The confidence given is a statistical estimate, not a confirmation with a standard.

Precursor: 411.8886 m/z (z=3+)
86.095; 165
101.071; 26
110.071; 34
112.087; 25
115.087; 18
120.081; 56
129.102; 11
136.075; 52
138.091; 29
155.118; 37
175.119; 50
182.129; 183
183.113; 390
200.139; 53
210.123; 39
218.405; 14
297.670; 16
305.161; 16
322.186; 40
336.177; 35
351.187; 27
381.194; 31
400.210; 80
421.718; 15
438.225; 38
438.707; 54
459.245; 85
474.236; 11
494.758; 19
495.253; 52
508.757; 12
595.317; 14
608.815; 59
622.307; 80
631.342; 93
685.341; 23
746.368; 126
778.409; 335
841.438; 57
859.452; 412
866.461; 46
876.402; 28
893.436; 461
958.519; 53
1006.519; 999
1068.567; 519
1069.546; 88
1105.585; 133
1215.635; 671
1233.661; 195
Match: QVLDRYHRF
Confidence: 0.99
PTMs: none
Elemental formula: C56H84N18O14
Error: +2.0 ppm
Matched intensity: 55%
Backbone bonds with an ion: 8 of 8
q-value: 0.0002
Protein: Spectrin alpha chain, non-erythrocytic 1 (SPTAN1, Q13813)
Protein positions: 21-29
Species: Homo sapiens
Neutral mass: 1232.644 Da
Residues whose order the peaks leave open: none
Identified fragments:
immonium L/I: 86.095
a1: 101.071
immonium H: 110.071
immonium R-NH3: 112.087
immonium F: 120.081
immonium Y: 136.075
a2: 200.139
b2-H2O: 210.123
b5-H2O++: 297.670
y2-NH3: 305.161
y2: 322.186
y7+++: 336.177
y5-NH3++: 381.194
y6-NH3++: 438.707
y3: 459.245
y7-H2O++: 494.758
y7-NH3++: 495.253
b5-NH3: 595.317
y4: 622.307
y5: 778.409
y6-NH3: 876.402
y6: 893.436
y7: 1006.519
b8: 1068.567
y8: 1105.585

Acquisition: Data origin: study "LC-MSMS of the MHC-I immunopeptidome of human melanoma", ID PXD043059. Sample source (organism): Homo sapiens. Recorded for this sample: extract: MHC class I immunoprecipitated peptides. Which protease was used? None; the peptides were measured undigested. The peptides were measured on orbitrap.